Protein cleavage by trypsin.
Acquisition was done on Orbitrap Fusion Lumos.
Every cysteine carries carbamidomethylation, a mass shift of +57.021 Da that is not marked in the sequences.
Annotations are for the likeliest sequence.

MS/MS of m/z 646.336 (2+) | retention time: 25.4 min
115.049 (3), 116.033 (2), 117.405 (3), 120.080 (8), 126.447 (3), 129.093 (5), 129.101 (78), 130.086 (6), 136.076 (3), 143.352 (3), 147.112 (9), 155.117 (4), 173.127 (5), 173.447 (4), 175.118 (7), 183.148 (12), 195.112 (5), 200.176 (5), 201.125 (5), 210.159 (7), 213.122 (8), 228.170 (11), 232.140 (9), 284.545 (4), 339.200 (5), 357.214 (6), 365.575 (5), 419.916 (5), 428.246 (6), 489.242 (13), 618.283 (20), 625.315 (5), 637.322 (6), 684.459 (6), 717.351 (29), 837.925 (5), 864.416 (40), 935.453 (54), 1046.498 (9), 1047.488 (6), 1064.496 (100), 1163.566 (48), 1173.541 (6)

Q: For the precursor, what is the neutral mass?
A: A neutral mass of 1290.657 Da follows from (m/z − 1.00728) × 2.

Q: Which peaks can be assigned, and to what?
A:
1064.50: y9
935.45: y8
1163.57: y10
864.42: y7
717.35: y6
618.28: y5
489.24: y4
228.17: b2
1046.50: y9-H2O
232.14: y2
120.08: imm. F
210.16: b2-H2O
175.12: y1
637.32: p-H2O 2+
357.21: b3
428.25: b4
339.20: b3-H2O
200.18: a2

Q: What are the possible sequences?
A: KVEAFVEQEGR (confident)

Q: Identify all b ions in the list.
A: b2, b3 and b4.

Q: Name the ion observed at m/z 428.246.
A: The peak at m/z 428.246 is b4: the first 4 residues (KVEA), charge 1+.

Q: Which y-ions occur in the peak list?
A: y1, y2, y4, y5, y6, y7, y8, y9 and y10.

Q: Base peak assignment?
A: m/z: 1064.496 | Ion: y9 | Description: the last 9 residues (EAFVEQEGR), charge 1+